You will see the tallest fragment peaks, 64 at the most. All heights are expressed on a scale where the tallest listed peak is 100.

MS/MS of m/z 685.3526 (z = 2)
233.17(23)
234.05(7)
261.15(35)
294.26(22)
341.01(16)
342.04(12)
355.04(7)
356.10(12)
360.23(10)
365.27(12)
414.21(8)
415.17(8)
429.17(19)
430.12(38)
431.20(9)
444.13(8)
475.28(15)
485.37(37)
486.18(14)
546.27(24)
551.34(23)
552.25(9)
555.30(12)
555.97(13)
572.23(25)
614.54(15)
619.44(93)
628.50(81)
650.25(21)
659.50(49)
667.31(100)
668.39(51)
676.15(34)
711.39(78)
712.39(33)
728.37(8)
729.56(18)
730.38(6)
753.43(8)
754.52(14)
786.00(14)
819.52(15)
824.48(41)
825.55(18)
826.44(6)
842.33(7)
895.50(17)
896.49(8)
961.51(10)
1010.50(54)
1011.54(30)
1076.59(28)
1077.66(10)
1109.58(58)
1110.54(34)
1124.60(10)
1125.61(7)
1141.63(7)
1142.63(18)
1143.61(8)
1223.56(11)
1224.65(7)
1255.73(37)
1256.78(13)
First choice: LFVDAIC[+57.0215]WAFK (very high)
Modifications: carbamidomethylation on C7 | Elemental formula: C67H96N14O15S | Calculated monoisotopic mass: 1368.6900 Da | Explained intensity: 48% | Backbone bonds with an ion: 9 of 10 | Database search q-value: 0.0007 | From protein: Exportin-1 (CRM1, P30822) | Protein's organism: Saccharomyces cerevisiae | Observed mass: 1368.691 Da
Ions assigned:
294.26	y(2)
365.27	y(3)
551.34	y(4)
711.39	y(5)
824.48	y(6)
895.50	y(7)
1010.50	y(8)
1109.58	y(9)
555.30	y(9)^2+
261.15	b(2)
360.23	b(3)
475.28	b(4)
546.27	b(5)
659.50	b(6)
819.52	b(7)
1076.59	b(9)
1223.56	b(10)
233.17	a(2)
676.15	prec-18^2+
552.25	y(4) M+1
712.39	y(5) M+1
825.55	y(6) M+1
896.49	y(7) M+1
1011.54	y(8) M+1
1077.66	b(9) M+1
1110.54	y(9) M+1
1224.65	b(10) M+1

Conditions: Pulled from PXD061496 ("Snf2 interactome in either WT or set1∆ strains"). Origin (species): Saccharomyces cerevisiae. The study asks whether the histone H3K4 methyltransferase complex SET1C/COMPASS interacts with and methylates the SWI/SNF remodeler subunit Snf2 in vivo. GFP-tagged Snf2 was affinity-purified with GFP nanobodies from wild-type and set1 deletion yeast strains (three biological replicates each, plus untagged controls), and co-purifying proteins and modifications were identified by LC-MS/MS. Sample conditions: material: Snf2-GFP affinity purification; extract: GFP nanobody pull-down, in-gel trypsin digest. Protein cleavage by trypsin. Instrument for these spectra: Orbitrap Fusion. The fragment scans are low resolution (about ±0.5 m/z).